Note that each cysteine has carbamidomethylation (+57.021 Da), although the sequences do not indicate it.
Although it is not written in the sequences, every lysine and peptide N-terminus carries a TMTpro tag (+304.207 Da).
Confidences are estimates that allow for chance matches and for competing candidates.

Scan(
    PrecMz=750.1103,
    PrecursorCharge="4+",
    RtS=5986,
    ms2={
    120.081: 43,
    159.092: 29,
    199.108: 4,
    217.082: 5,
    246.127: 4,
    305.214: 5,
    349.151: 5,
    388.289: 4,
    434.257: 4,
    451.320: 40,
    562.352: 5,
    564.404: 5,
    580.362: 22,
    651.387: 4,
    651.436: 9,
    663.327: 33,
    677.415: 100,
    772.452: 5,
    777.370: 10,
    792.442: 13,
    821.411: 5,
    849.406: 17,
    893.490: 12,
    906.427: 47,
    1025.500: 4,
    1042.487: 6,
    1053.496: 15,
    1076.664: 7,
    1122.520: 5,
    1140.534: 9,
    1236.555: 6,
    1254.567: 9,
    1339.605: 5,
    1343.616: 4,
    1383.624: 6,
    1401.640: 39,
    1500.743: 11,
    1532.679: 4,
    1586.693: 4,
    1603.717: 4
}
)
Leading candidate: ENDWGFSNFMAWSEVTDPEK
Est. probability: 99%
Alternative assignments: nothing close
Modifications: only the fixed ones; Molecular formula: C123[13C]14H195N27[15N]4O42S; Precursor error: -0.9 ppm; Intensity explained: 86%; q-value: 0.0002; Species: Rattus norvegicus; Order not shown by the fragments: N2-D3, W12-V15
Matched peaks: y(3)+ (677.42), b(5)+ (906.43), F immonium (120.08), y(1)+ (451.32), b(9)+ (1401.64), b(3)+ (663.33), W immonium (159.09), y(2)+ (580.36), b(4)+ (849.41), b(6)+ (1053.50), y(4)+ (792.44), y(5)+ (893.49), b(8)+ (1254.57), b(7)+ (1140.53), b(8)-H2O+ (1236.56), b(9)-H2O+ (1383.62), b(7)-H2O+ (1122.52), int. SE (217.08), a(4)+ (821.41), int. FSN (349.15), intact tag (305.21), y(2)-H2O+ (562.35), b(11)+ (1603.72), b(11)-NH3+ (1586.69), b(1)+ (434.26), a(6)+ (1025.50), b(10)+ (1532.68)

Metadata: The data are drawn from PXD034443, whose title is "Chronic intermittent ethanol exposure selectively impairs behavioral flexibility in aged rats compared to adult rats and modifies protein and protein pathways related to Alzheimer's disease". Origin (species): Rattus norvegicus. Experimental condition: material: hippocampus; time: aged (70 weeks old at start); tmt mix: ethanol gavage and water gavage rats; fraction: 1. Digested with trypsin. For these measurements the instrument was Q Exactive HF.